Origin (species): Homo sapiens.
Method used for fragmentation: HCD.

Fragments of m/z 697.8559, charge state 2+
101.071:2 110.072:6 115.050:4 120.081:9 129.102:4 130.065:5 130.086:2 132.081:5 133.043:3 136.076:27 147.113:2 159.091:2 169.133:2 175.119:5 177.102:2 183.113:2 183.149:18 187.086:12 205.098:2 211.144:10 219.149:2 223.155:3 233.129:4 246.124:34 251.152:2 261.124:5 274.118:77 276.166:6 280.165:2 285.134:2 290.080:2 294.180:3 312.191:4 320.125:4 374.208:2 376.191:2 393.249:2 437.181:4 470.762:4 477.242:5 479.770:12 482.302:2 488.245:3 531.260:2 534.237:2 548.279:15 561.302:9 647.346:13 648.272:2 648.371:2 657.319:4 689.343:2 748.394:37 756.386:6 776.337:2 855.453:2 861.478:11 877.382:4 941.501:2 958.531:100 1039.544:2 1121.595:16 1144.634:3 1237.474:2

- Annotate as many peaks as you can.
  958.53 [y9]; 274.12 [b2]; 748.39 [y7]; 246.12 [a2]; 136.08 [Imm-Y]; 183.15 [int(PI-CO)]; 1121.60 [y10]; 548.28 [y5]; 647.35 [y6]; 479.77 [y9++]; 861.48 [y8]; 211.14 [int(PI)]; 561.30 [y10++]; 261.12 [int(YP)]; 175.12 [y1]; 477.24 [y4]; 312.19 [int(PIT)]; 437.18 [b3]; 470.76 [y9-H2O++]; 233.13 [int(YP-CO)]; 294.18 [int(PIT-H2O)]; 941.50 [y9-NH3]; 159.09 [Imm-W]; 374.21 [int(YPI)]; 376.19 [y3]; 689.34 [precursor-NH3++]; 534.24 [b4]

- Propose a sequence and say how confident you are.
  SWYPITVATNSR [0.99]